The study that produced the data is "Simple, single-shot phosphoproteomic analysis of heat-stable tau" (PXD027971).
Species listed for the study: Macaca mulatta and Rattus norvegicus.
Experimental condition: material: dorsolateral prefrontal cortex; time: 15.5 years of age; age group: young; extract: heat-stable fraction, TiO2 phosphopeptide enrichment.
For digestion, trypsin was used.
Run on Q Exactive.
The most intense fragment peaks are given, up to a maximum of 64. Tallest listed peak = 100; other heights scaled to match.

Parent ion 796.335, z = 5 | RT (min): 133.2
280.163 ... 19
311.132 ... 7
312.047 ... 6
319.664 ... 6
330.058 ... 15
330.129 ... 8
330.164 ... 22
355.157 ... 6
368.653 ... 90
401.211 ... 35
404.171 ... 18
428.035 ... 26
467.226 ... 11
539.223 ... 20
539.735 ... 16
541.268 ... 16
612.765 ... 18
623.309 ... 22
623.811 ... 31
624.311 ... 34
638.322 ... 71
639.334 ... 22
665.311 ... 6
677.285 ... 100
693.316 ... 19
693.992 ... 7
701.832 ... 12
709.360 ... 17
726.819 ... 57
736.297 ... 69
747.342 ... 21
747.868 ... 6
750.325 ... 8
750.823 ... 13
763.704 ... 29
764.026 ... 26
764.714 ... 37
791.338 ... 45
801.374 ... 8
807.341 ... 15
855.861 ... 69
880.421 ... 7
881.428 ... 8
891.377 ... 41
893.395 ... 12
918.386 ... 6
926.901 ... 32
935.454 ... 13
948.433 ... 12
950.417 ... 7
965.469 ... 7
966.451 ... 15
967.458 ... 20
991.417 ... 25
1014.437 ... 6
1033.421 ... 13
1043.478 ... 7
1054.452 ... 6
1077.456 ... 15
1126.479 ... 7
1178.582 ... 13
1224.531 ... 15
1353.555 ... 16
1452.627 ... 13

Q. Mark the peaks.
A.
  401.21 y3 +PER
  736.30 y6 +PAS[Phospho]
  368.65 y6(2+)
  807.34 y7 +A
  404.17 y7(2+)
  1033.42 y9 +PE
  1077.46 b9
  539.22 b9(2+)
  1224.53 b10 +F
  612.77 b10(2+)
  1353.56 b11 +E
  677.29 b11(2+)
  1452.63 b12 +V
  726.82 b12(2+)
  791.34 b13(2+) +E
  855.86 b14(2+) +E
  891.38 b15(2+) +A
  926.90 b16(2+) +A
  991.42 b17(2+) +E
  1126.48 b20(2+) +AQA
  541.27 y5-H3PO4
  638.32 y6-H3PO4
  319.66 y6-H3PO4(2+)
  709.36 y7-H3PO4
  935.45 y9-H3PO4
  750.33 y14-H3PO4(2+)
  1014.44 y19-H3PO4(2+)
  918.39 b16-NH3(2+)
  330.13 int(EEA)
  750.82 y14-H3PO4(2+) 13C

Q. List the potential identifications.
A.
- RPSPHDEEEFEVEEAAEAQAEPKDGS[Phospho]PEAPAS[Phospho]PER (prob. 0.99)

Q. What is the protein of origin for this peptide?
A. Microtubule-associated protein (MAP2, F6Y384, Macaca mulatta), residues 1322 to 1356; it is shared, with other genes numbering 1.

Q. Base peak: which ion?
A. mz=677.285; ion=b11(2+); description=the first 11 residues (RPSPHDEEEFE), charge 2+

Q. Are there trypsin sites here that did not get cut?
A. It contains 1, located after K23.